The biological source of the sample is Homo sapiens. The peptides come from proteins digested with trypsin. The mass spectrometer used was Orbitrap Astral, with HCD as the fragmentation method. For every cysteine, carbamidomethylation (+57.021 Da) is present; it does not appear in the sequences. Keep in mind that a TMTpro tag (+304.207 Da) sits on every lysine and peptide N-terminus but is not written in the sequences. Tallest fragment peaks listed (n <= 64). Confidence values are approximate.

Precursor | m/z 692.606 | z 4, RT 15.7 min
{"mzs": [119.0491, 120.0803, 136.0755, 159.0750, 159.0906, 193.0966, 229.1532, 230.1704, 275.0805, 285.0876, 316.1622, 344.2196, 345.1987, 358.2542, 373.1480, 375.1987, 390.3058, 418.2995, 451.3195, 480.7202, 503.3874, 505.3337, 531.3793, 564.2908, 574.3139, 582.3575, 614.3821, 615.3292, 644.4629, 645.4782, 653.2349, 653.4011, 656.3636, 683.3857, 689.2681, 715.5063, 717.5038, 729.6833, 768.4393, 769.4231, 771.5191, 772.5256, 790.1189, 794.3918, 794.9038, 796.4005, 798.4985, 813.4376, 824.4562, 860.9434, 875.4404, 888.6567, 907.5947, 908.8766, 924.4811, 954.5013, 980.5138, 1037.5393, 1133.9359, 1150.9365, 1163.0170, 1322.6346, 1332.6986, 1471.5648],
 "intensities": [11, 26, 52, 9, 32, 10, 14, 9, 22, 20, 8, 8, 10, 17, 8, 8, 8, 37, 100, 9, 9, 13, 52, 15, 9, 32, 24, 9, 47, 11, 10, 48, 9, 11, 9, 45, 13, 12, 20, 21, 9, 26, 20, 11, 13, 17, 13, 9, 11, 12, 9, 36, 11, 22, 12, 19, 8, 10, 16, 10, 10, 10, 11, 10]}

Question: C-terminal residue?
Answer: Lysine, symbol K.

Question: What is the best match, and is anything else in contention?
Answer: LLLAGYDDFNCNIWDAMK
Probability: 99%

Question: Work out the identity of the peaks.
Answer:
immonium F: 120.08
immonium Y: 136.08
immonium W: 159.09
internal-NC: 275.08
internal-WDA: 373.15
a1: 390.31
b1: 418.30
y1: 451.32
a2: 503.39
b2: 531.38
y2: 582.36
b3: 644.46
y3: 653.40
b4: 715.51
y4: 768.44
b5: 772.53
y5: 954.50

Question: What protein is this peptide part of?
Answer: Guanine nucleotide-binding protein G(I)/G(S)/G(T) subunit beta-2 (GNB2, P62879), residues 284 to 301.

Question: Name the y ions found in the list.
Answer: y1, y2, y3, y4 and y5.

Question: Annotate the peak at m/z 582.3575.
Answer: The peak at m/z 582.3575 is the ion y2, which here means the last 2 residues (MK), charge 1+.

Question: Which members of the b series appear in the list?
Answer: b1, b2, b3, b4 and b5.